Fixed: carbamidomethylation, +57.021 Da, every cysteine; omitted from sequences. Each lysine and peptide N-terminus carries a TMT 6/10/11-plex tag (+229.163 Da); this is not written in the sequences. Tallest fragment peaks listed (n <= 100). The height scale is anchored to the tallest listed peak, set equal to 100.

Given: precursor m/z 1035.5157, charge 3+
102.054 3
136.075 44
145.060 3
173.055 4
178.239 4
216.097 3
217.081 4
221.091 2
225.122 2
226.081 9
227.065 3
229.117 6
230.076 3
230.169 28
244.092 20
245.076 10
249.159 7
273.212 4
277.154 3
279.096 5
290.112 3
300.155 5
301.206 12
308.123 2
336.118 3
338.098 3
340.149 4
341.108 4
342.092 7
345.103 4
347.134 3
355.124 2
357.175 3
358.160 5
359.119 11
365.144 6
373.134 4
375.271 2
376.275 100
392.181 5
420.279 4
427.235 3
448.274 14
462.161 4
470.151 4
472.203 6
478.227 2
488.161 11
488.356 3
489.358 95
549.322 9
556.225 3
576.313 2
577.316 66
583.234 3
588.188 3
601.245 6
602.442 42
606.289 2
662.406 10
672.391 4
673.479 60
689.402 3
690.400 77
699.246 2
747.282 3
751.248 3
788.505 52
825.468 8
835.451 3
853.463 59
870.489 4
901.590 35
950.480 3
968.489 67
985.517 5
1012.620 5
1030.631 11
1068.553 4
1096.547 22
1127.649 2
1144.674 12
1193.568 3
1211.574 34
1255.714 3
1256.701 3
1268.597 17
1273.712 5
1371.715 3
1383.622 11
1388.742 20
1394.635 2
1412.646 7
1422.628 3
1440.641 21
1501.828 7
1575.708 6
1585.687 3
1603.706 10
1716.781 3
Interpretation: AFELYDQDGN(+0.98)GYIDENELDALLK
Confidence: 0.99
Molecular formula: C133[13C]8H212N28[15N]2O48
Calculated monoisotopic mass: 3103.5279 Da
Mass error: -0.9 ppm
Share of listed intensity explained: 92%
Protein match: Calbindin (CALB1, A0ABI7YP69)
Protein positions: 204-226
Observed mass: 3103.525 Da
Identified fragments:
376.275: y1+
489.358: y2+
602.442: y3+
673.479: y4+
788.505: y5+
901.590: y6+
1030.631: y7+
1144.674: y8+
1273.712: y9+
1388.742: y10+
1501.828: y11+
301.206: b1+
448.274: b2+
577.316: b3+
690.400: b4+
853.463: b5+
968.489: b6+
1096.547: b7+
1211.574: b8+
1268.597: b9+
1383.622: b10+
1440.641: b11+
1603.706: b12+
1716.781: b13+
1012.620: y7-H2O+
1127.649: y8-NH3+
1255.714: y9-H2O+
1256.701: y9-NH3+
1371.715: y10-NH3+
672.391: b4-H2O+
835.451: b5-H2O+
950.480: b6-H2O+
1193.568: b8-H2O+
1422.628: b11-H2O+
1585.687: b12-H2O+
273.212: a1+
420.279: a2+
549.322: a3+
662.406: a4+
825.468: a5+
1068.553: a7+
1412.646: a11+
1575.708: a12+
145.060: DG-CO internal
173.055: DG internal
216.097: DQ-CO internal
217.081: DE-CO internal
221.091: GY internal
227.065: DE-H2O internal
229.117: ID internal
230.076: GN(+0.98)G internal
244.092: DQ internal
245.076: DE internal
249.159: LY-CO internal
277.154: LY internal
279.096: YD internal
300.155: LDA internal
336.118: N(+0.98)GY internal
340.149: IDE-H2O internal
345.103: DGN(+0.98)G internal
355.124: ENE-H2O internal
357.175: NEL internal
358.160: IDE internal
359.119: DQD internal
373.134: ENE internal
392.181: LYD internal
472.203: IDEN internal
488.161: DENE internal
102.054: Imm-E
136.075: Imm-Y
230.169: tag ion

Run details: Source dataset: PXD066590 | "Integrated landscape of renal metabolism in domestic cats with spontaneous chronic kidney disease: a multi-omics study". The sample under study is from Felis catus. Experimental condition: material: kidney cortex. Proteins were subjected to digestion with trypsin. MS instrument: Orbitrap Fusion Lumos.